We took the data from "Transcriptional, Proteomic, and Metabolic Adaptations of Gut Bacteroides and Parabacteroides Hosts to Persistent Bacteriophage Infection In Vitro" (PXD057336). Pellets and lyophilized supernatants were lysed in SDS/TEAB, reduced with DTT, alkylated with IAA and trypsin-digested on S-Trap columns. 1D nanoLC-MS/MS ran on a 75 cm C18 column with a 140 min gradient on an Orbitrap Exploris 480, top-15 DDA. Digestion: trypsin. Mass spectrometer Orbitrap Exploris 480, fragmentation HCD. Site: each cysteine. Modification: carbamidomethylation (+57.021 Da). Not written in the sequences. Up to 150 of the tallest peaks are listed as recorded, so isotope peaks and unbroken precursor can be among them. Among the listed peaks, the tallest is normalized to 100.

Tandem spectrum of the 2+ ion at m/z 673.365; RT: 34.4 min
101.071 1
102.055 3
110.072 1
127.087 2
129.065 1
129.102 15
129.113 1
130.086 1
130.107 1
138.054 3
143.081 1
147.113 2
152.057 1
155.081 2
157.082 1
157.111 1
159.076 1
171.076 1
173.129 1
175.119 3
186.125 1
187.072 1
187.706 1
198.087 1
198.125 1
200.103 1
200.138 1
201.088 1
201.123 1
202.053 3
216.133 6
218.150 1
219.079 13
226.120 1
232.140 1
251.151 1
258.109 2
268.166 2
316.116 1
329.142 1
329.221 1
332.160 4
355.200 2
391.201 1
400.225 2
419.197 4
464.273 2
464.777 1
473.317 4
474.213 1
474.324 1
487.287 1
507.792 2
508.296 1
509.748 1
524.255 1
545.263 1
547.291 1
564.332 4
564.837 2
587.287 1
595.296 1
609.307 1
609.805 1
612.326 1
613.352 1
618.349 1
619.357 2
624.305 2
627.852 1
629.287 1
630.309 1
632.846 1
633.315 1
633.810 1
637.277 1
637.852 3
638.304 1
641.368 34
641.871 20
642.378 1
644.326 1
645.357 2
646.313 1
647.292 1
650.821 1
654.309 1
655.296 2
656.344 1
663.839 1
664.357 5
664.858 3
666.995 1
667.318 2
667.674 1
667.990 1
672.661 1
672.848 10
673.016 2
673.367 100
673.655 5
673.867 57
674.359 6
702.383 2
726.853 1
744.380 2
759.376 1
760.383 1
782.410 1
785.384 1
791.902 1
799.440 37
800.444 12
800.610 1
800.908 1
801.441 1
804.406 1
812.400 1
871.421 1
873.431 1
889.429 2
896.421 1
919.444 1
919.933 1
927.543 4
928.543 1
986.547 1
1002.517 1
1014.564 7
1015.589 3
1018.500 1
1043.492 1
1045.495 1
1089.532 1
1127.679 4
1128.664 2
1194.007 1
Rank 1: AM[Oxidation]ISKPGGDKIGR, 0.99
Modifications: oxidation on M2
Molecular formula: C56H100N18O18S
Monoisotopic mass: 1344.7184 Da
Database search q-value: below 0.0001
Organism: Bacteroides intestinalis
Order taken from the database: G8-D9, K10-I11
Peak assignments: 129.113: imm R; 155.081: b2-CH4SO; 175.119: y1; 219.079: b2; 232.140: y2; 268.166: b3-CH4SO; 329.221: internal-ISK; 332.160: b3; 355.200: b4-CH4SO; 391.201: a4; 400.225: y8 2+; 419.197: b4; 464.273: y9 2+; 464.777: y9 2+ iso1; 473.317: y4; 474.324: y4 iso1; 507.792: y10 2+; 508.296: y10 2+ iso1; 547.291: b5; 564.332: y11 2+; 564.837: y11 2+ iso1; 637.852: y12 2+; 641.368: p-CH4SO 2+; 641.871: p-CH4SO 2+ iso1; 642.378: p-CH4SO 2+ iso2; 645.357: y6; 664.357: p-H2O 2+; 664.858: p-H2O 2+ iso1; 673.367: p 2+; 673.867: p 2+ iso1; 702.383: y7; 782.410: y8-NH3; 799.440: y8; 800.444: y8 iso1; 801.441: y8 iso2; 873.431: b9; 927.543: y9; 928.543: y9 iso1; 1014.564: y10